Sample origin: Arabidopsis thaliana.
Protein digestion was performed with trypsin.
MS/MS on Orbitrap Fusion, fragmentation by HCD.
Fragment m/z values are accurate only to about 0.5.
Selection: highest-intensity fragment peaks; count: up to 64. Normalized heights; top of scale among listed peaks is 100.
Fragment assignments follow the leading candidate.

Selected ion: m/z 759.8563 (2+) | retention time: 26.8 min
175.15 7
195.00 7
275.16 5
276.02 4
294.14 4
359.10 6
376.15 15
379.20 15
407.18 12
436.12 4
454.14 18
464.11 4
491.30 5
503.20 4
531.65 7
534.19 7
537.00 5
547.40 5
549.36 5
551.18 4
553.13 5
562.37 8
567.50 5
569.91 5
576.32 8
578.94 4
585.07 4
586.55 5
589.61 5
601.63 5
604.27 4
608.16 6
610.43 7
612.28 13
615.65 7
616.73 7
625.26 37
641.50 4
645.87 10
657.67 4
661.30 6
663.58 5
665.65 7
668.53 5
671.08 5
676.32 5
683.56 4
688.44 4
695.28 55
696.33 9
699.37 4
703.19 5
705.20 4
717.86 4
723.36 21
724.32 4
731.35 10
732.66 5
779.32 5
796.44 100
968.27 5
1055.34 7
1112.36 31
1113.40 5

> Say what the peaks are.
175.15 is y1 | 376.15 is y3 | 491.30 is y4 | 562.37 is y5 | 699.37 is y6 | 796.44 is y7 | 968.27 is y9 | 1055.34 is y10 | 1112.36 is y11 | 625.26 is y12(2+) | 407.18 is b4 | 464.11 is b5 | 551.18 is b6 | 608.16 is b7 | 723.36 is b8 | 359.10 is y3-NH3 | 779.32 is y7-NH3 | 705.20 is b8-H2O | 379.20 is a4 | 695.28 is a8 | 724.32 is b8 13C | 1113.40 is y11 13C

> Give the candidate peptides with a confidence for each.
- IGVHGSGDPHADNSR, probability 0.99